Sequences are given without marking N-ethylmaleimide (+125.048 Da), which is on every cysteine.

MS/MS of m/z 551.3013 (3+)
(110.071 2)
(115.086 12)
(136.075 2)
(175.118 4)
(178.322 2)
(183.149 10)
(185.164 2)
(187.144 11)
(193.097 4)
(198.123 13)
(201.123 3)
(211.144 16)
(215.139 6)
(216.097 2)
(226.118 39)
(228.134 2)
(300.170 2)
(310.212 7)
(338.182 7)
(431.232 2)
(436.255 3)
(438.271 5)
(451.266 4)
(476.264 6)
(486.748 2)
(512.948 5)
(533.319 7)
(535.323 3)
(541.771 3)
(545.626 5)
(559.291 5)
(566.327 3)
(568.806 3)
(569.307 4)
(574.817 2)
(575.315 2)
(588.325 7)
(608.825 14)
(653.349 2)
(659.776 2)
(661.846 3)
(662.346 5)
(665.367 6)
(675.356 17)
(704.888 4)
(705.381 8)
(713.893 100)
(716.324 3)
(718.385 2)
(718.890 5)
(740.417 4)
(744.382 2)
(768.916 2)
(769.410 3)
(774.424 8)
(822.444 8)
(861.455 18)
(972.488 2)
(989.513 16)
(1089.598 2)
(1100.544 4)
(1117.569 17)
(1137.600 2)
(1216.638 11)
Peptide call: PQPLVQQSVSHLYR 99%
Mods: none | Elemental formula: C74H118N22O21 | Monoisotopic mass: 1650.8842 Da | Precursor error: -1.3 ppm | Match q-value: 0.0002 | Measured neutral mass: 1650.882 Da | Specificity: one end was not made by the enzyme | Order taken from the database: P1-Q2
Assigned peaks:
(110.071 2) [imm H]
(115.086 12) [?]
(136.075 2) [imm Y]
(175.118 4) [y1]
(178.322 2) [?]
(183.149 10) [internal PL-CO]
(185.164 2) [?]
(187.144 11) [?]
(193.097 4) [?]
(198.123 13) [a2]
(201.123 3) [?]
(211.144 16) [internal PL]
(215.139 6) [?]
(216.097 2) [internal QS]
(226.118 39) [b2]
(228.134 2) [internal VQ]
(300.170 2) [?]
(310.212 7) [internal PLV]
(338.182 7) [y2]
(431.232 2) [y7++]
(436.255 3) [b4]
(438.271 5) [internal QPLV]
(451.266 4) [y3]
(476.264 6) [y12+++]
(486.748 2) [y8-NH3++]
(512.948 5) [?]
(533.319 7) [?]
(535.323 3) [b5]
(541.771 3) [?]
(545.626 5) [precursor-NH3+++]
(559.291 5) [y9++]
(566.327 3) [internal PLVQQ]
(568.806 3) [?]
(569.307 4) [?]
(574.817 2) [?]
(575.315 2) [?]
(588.325 7) [y4]
(608.825 14) [y10++]
(653.349 2) [?]
(659.776 2) [?]
(661.846 3) [?]
(662.346 5) [?]
(665.367 6) [y11++]
(675.356 17) [y5]
(704.888 4) [y12-H2O++]
(705.381 8) [y12-NH3++]
(713.893 100) [y12++]
(716.324 3) [?]
(718.385 2) [?]
(718.890 5) [?]
(740.417 4) [?]
(744.382 2) [?]
(768.916 2) [y13-H2O++]
(769.410 3) [y13-NH3++]
(774.424 8) [y6]
(822.444 8) [?]
(861.455 18) [y7]
(972.488 2) [y8-NH3]
(989.513 16) [y8]
(1089.598 2) [?]
(1100.544 4) [y9-NH3]
(1117.569 17) [y9]
(1137.600 2) [?]
(1216.638 11) [y10]

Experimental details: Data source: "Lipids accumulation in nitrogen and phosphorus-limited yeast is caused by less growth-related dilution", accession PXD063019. The study's record names Yarrowia lipolytica and Rhodotorula toruloides. Sample conditions: strain: IFO0880; material: cells; method: label-free data-dependent acquisition, Orbitrap Fusion Lumos. Digestion: trypsin. Frag. method: HCD.